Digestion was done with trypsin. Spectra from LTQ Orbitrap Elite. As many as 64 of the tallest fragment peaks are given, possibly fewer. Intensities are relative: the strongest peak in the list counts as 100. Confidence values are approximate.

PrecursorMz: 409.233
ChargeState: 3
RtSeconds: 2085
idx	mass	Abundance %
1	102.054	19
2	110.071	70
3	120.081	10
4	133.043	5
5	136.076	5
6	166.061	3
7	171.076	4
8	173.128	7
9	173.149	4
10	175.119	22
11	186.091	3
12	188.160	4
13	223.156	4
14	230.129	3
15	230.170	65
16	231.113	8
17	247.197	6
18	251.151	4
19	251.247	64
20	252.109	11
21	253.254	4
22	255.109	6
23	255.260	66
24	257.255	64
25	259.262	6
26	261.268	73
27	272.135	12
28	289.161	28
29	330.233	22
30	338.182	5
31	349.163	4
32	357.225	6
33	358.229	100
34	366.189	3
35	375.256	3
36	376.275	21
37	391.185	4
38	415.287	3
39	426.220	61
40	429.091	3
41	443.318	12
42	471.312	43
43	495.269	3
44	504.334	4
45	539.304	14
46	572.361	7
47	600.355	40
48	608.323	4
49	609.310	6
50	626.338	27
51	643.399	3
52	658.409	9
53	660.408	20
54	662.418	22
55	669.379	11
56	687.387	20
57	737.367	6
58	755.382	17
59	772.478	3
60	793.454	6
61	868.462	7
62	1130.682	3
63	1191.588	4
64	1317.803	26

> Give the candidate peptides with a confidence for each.
[TMT6plex]-QIESLHNR (prob. 99%)

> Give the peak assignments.
102.054 (imm. E) | 110.071 (imm. H) | 175.119 (y1) | 223.156 (int. LH-CO) | 230.170 (tag ion) | 251.151 (int. LH) | 252.109 (int. HN) | 272.135 (y2-NH3) | 289.161 (y2) | 330.233 (a1) | 338.182 (int. SLH) | 358.229 (b1) | 426.220 (y3) | 443.318 (a2) | 471.312 (b2) | 539.304 (y4) | 572.361 (a3) | 600.355 (b3) | 608.323 (y5-H2O) | 609.310 (y5-NH3) | 626.338 (y5) | 669.379 (b4-H2O) | 687.387 (b4) | 737.367 (y6-H2O) | 755.382 (y6) | 868.462 (y7)

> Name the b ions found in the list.
b1, b2, b3 and b4.

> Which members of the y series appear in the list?
y1, y2, y3, y4, y5, y6 and y7.

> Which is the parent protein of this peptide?
Beta-ureidopropionase (MGAL_10B078571, A0A8B6BRQ2), residues 1123 to 1130; number of other genes with the same peptide: 1.

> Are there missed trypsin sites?
Count: 0.